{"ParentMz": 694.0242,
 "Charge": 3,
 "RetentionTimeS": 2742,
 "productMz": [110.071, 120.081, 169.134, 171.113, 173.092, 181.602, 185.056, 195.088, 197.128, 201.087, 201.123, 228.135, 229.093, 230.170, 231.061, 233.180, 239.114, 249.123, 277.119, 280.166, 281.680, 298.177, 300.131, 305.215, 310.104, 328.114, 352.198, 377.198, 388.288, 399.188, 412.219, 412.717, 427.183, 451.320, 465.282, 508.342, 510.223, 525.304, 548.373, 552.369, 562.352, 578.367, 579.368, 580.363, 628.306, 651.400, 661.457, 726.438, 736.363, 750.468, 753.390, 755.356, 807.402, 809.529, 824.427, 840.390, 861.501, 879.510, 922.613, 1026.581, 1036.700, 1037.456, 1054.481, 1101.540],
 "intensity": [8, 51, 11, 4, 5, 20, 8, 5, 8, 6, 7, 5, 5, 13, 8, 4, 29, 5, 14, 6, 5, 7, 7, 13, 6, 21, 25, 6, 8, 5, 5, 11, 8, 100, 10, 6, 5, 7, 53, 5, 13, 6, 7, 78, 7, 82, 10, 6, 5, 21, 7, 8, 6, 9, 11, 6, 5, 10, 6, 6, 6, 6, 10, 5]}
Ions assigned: immonium F = 120.08, internal PV-CO = 169.13, internal VA = 171.11, internal AE-CO = 173.09, internal PV = 197.13, internal AE = 201.09, internal VT = 201.12, internal NL = 228.14, internal NN = 229.09, b2 = 231.06, internal FE-CO = 249.12, internal FE = 277.12, internal PVT-H2O = 280.17, y2-H2O^2 = 281.68, internal PVT = 298.18, internal NNA = 300.13, whole tag = 305.22, b3-H2O = 310.10, b3 = 328.11, a4 = 399.19, internal PVTN = 412.22, b4 = 427.18, y1 = 451.32, b5-H2O = 510.22, internal PVTNL = 525.30, y2-H2O = 562.35, y2 = 580.36, y3 = 651.40, y4 = 750.47, b7 = 755.36, y5-H2O = 861.50, y5 = 879.51, y6 = 1026.58, b10-NH3 = 1037.46, b10 = 1054.48
Hits:
1) DDPVTNLNNAFEVAEK(+304.21) | confident, 99%
Chemical formula: C84[13C]7H143N21[15N]2O32; Intensity explained: 65%; Bonds covered: 10 of 15; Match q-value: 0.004; Protein: Alpha-actinin-4 (Actn4, P57780); Taxon: Mus musculus; Residues whose order the peaks leave open: T5-L7, N8-A10

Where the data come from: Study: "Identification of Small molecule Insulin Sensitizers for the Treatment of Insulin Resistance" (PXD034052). Sampled organism(s): Mus musculus. Sample details: multiplex: pooled TMTpro-16plex channels of mixed experimental conditions. The digestion used trypsin. Peptides were fragmented with HCD and the spectra were recorded on Orbitrap Eclipse.